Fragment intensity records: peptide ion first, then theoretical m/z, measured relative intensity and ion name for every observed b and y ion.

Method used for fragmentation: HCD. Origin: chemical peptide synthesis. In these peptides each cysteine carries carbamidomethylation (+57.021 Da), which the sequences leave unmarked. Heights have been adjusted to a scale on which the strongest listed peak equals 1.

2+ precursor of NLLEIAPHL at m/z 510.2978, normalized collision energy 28
Peak: 132.102, Intensity: 0.010 "y1"
Peak: 228.134, Intensity: 0.550 "b2"
Peak: 269.161, Intensity: 0.160 "y2"
Peak: 341.218, Intensity: 0.330 "b3"
Peak: 366.214, Intensity: 0.770 "y3"
Peak: 396.734, Intensity: 0.030 "y7 2+"
Peak: 437.251, Intensity: 0.250 "y4"
Peak: 470.261, Intensity: 0.100 "b4"
Peak: 550.335, Intensity: 0.320 "y5"
Peak: 583.345, Intensity: 0.010 "b5"
Peak: 679.377, Intensity: 0.610 "y6"
Peak: 792.461, Intensity: 1.000 "y7"
Peak: 905.545, Intensity: 0.010 "y8"

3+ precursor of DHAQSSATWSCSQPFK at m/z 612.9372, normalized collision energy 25
Peak: 147.113, Intensity: 0.120 "y1"
Peak: 253.093, Intensity: 0.080 "b2"
Peak: 294.181, Intensity: 0.020 "y2"
Peak: 383.681, Intensity: 0.070 "y6 2+"
Peak: 391.234, Intensity: 0.350 "y3"
Peak: 399.672, Intensity: 0.070 "b8 2+"
Peak: 427.197, Intensity: 0.140 "y7 2+"
Peak: 452.189, Intensity: 0.080 "b4"
Peak: 492.712, Intensity: 0.020 "b9 2+"
Peak: 520.237, Intensity: 0.200 "y8 2+"
Peak: 536.228, Intensity: 0.060 "b10 2+"
Peak: 570.761, Intensity: 0.080 "y9 2+"
Peak: 606.325, Intensity: 0.210 "y5"
Peak: 626.253, Intensity: 0.060 "b6"
Peak: 697.290, Intensity: 0.260 "b7"
Peak: 766.355, Intensity: 0.460 "y6"
Peak: 798.338, Intensity: 0.500 "b8"
Peak: 845.849, Intensity: 0.030 "b15 2+"
Peak: 853.387, Intensity: 1.000 "y7"
Peak: 984.417, Intensity: 0.090 "b9"
Peak: 1039.467, Intensity: 0.290 "y8"
Peak: 1071.449, Intensity: 0.030 "b10"
Peak: 1140.514, Intensity: 0.070 "y9"

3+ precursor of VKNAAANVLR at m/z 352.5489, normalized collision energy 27
Peak: 175.119, Intensity: 0.440 "y1"
Peak: 194.139, Intensity: 0.050 "y3 2+"
Peak: 207.129, Intensity: 0.020 "b4 2+"
Peak: 228.171, Intensity: 0.070 "b2"
Peak: 242.648, Intensity: 0.130 "b5 2+"
Peak: 278.166, Intensity: 0.030 "b6 2+"
Peak: 288.203, Intensity: 0.870 "y2"
Peak: 342.214, Intensity: 0.020 "b3"
Peak: 387.271, Intensity: 0.660 "y3"
Peak: 413.251, Intensity: 0.180 "b4"
Peak: 478.785, Intensity: 0.100 "y9 2+"
Peak: 484.288, Intensity: 0.670 "b5"
Peak: 501.314, Intensity: 1.000 "y4"
Peak: 555.325, Intensity: 0.670 "b6"
Peak: 572.352, Intensity: 0.620 "y5"
Peak: 643.389, Intensity: 0.060 "y6"
Peak: 669.368, Intensity: 0.150 "b7"
Peak: 714.426, Intensity: 0.040 "y7"
Peak: 828.469, Intensity: 0.090 "y8"

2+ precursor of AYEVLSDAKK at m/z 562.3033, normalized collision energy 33
Peak: 147.113, Intensity: 0.120 "y1"
Peak: 235.108, Intensity: 1.000 "b2"
Peak: 275.208, Intensity: 0.210 "y2"
Peak: 331.198, Intensity: 0.030 "y6 2+"
Peak: 346.245, Intensity: 0.330 "y3"
Peak: 364.150, Intensity: 0.590 "b3"
Peak: 380.732, Intensity: 0.020 "y7 2+"
Peak: 445.253, Intensity: 0.040 "y8 2+"
Peak: 461.272, Intensity: 0.150 "y4"
Peak: 463.219, Intensity: 0.100 "b4"
Peak: 526.785, Intensity: 0.100 "y9 2+"
Peak: 548.304, Intensity: 0.660 "y5"
Peak: 576.303, Intensity: 0.010 "b5"
Peak: 661.388, Intensity: 0.940 "y6"
Peak: 760.456, Intensity: 0.830 "y7"
Peak: 889.499, Intensity: 0.900 "y8"
Peak: 1052.562, Intensity: 0.040 "y9"

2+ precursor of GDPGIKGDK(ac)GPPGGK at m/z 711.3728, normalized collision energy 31
Peak: 204.134, Intensity: 0.010 "y2"
Peak: 261.156, Intensity: 0.010 "y3"
Peak: 327.130, Intensity: 0.040 "b4"
Peak: 358.208, Intensity: 0.040 "y4"
Peak: 440.214, Intensity: 0.040 "b5"
Peak: 455.261, Intensity: 0.070 "y5"
Peak: 491.769, Intensity: 0.040 "y10 2+"
Peak: 512.283, Intensity: 0.040 "y6"
Peak: 548.311, Intensity: 0.020 "y11 2+"
Peak: 568.309, Intensity: 0.030 "b6"
Peak: 576.822, Intensity: 0.030 "y12 2+"
Peak: 625.349, Intensity: 1.000 "y13 2+"
Peak: 682.388, Intensity: 0.060 "y7"
Peak: 797.415, Intensity: 0.010 "y8"
Peak: 854.437, Intensity: 0.130 "y9"
Peak: 967.484, Intensity: 0.020 "b10"
Peak: 982.532, Intensity: 0.100 "y10"
Peak: 1095.616, Intensity: 0.010 "y11"
Peak: 1152.637, Intensity: 0.020 "y12"

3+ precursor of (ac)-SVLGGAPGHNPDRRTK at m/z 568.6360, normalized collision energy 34
Peak: 147.113, Intensity: 0.020 "y1"
Peak: 229.118, Intensity: 0.100 "b2"
Peak: 342.202, Intensity: 0.050 "b3"
Peak: 399.224, Intensity: 0.010 "b4"
Peak: 540.786, Intensity: 0.020 "y9 2+"
Peak: 560.363, Intensity: 0.090 "y4"
Peak: 589.313, Intensity: 0.220 "y10 2+"
Peak: 624.831, Intensity: 0.030 "y11 2+"
Peak: 653.342, Intensity: 0.170 "y12 2+"
Peak: 681.853, Intensity: 1.000 "y13 2+"
Peak: 738.395, Intensity: 0.300 "y14 2+"
Peak: 787.929, Intensity: 0.020 "y15 2+"

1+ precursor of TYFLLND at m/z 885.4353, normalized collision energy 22
Peak: 248.088, Intensity: 0.050 "y2"
Peak: 265.118, Intensity: 0.060 "b2"
Peak: 361.172, Intensity: 0.130 "y3"
Peak: 412.187, Intensity: 0.340 "b3"
Peak: 474.256, Intensity: 0.210 "y4"
Peak: 525.271, Intensity: 0.720 "b4"
Peak: 621.324, Intensity: 0.310 "y5"
Peak: 638.355, Intensity: 1.000 "b5"
Peak: 752.398, Intensity: 0.340 "b6"

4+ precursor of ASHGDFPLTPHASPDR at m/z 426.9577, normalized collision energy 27
Peak: 159.076, Intensity: 0.010 "b2"
Peak: 175.119, Intensity: 0.160 "y1"
Peak: 194.103, Intensity: 0.010 "y3 2+"
Peak: 234.596, Intensity: 0.040 "b5 2+"
Peak: 296.135, Intensity: 0.060 "b3"
Peak: 308.130, Intensity: 0.040 "b6 2+"
Peak: 341.667, Intensity: 0.910 "y6 2+"
Peak: 353.157, Intensity: 0.020 "b4"
Peak: 356.656, Intensity: 0.240 "b7 2+"
Peak: 364.193, Intensity: 0.540 "y10 3+"
Peak: 387.199, Intensity: 0.140 "y3"
Peak: 390.193, Intensity: 1.000 "y7 2+"
Peak: 413.198, Intensity: 0.010 "b8 2+"
Peak: 440.717, Intensity: 0.360 "y8 2+"
Peak: 468.184, Intensity: 0.370 "b5"
Peak: 474.231, Intensity: 0.230 "y4"
Peak: 497.259, Intensity: 0.250 "y9 2+"
Peak: 545.268, Intensity: 0.480 "y5"
Peak: 545.786, Intensity: 0.510 "y10 2+"
Peak: 615.252, Intensity: 0.840 "b6"
Peak: 682.327, Intensity: 0.160 "y6"
Peak: 712.305, Intensity: 0.010 "b7"
Peak: 779.379, Intensity: 0.360 "y7"
Peak: 825.389, Intensity: 0.020 "b8"
Peak: 880.427, Intensity: 0.060 "y8"
Peak: 993.511, Intensity: 0.020 "y9"

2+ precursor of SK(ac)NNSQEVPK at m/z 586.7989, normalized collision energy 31
Peak: 147.113, Intensity: 0.090 "y1"
Peak: 244.166, Intensity: 1.000 "y2"
Peak: 258.145, Intensity: 0.450 "b2"
Peak: 343.234, Intensity: 0.110 "y3"
Peak: 372.188, Intensity: 0.090 "b3"
Peak: 458.230, Intensity: 0.010 "y8 2+"
Peak: 472.277, Intensity: 0.050 "y4"
Peak: 486.231, Intensity: 0.040 "b4"
Peak: 543.283, Intensity: 0.050 "y9 2+"
Peak: 600.335, Intensity: 0.050 "y5"
Peak: 687.367, Intensity: 0.120 "y6"
Peak: 701.321, Intensity: 0.010 "b6"
Peak: 801.410, Intensity: 0.150 "y7"
Peak: 830.364, Intensity: 0.040 "b7"
Peak: 915.453, Intensity: 0.620 "y8"
Peak: 929.432, Intensity: 0.030 "b8"

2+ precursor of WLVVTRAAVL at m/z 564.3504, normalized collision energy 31
Peak: 132.102, Intensity: 0.070 "y1"
Peak: 231.170, Intensity: 0.060 "y2"
Peak: 300.171, Intensity: 0.490 "b2"
Peak: 399.239, Intensity: 0.100 "b3"
Peak: 413.750, Intensity: 0.020 "b7 2+"
Peak: 449.269, Intensity: 0.030 "b8 2+"
Peak: 529.346, Intensity: 0.030 "y5"
Peak: 630.393, Intensity: 0.170 "y6"
Peak: 729.462, Intensity: 0.470 "y7"
Peak: 755.456, Intensity: 0.010 "b6"
Peak: 826.493, Intensity: 0.020 "b7"
Peak: 828.530, Intensity: 1.000 "y8"
Peak: 897.531, Intensity: 0.100 "b8"
Peak: 941.614, Intensity: 0.200 "y9"
Peak: 996.599, Intensity: 0.070 "b9"